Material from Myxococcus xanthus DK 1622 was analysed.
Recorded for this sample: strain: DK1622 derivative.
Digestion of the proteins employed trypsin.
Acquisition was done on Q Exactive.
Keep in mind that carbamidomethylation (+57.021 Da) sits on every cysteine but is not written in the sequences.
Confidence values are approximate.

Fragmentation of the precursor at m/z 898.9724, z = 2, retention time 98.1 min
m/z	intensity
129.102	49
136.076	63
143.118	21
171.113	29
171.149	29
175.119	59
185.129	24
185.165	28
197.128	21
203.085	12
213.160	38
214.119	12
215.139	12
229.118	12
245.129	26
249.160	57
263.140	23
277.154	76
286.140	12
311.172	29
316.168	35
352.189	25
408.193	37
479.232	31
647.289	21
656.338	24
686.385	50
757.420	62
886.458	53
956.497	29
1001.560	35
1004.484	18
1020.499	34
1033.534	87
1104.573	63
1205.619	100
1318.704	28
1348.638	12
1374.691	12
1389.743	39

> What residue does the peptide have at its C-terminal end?
Arginine, symbol R.

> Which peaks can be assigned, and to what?
1205.62 -> y11, 1033.53 -> y9, 277.15 -> b2, 136.08 -> imm(Y), 1104.57 -> y10, 757.42 -> y7, 175.12 -> y1, 249.16 -> a2, 886.46 -> y8, 686.39 -> y6, 1389.74 -> y13, 408.19 -> b3, 316.17 -> internal LMA, 479.23 -> b4, 1318.70 -> y12, 185.13 -> internal AL, 197.13 -> internal LT-H2O, 215.14 -> internal LT, 203.09 -> internal MA

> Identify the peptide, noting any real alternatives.
YLMALTAFEAPELTAR (probable)

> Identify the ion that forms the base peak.
m/z 1205.619 is labelled y11, which refers to the last 11 residues (TAFEAPELTAR), charge 1+.

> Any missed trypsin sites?
There are none.

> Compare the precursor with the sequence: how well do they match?
Calculated m/z: 898.9662; error: +6.9 ppm.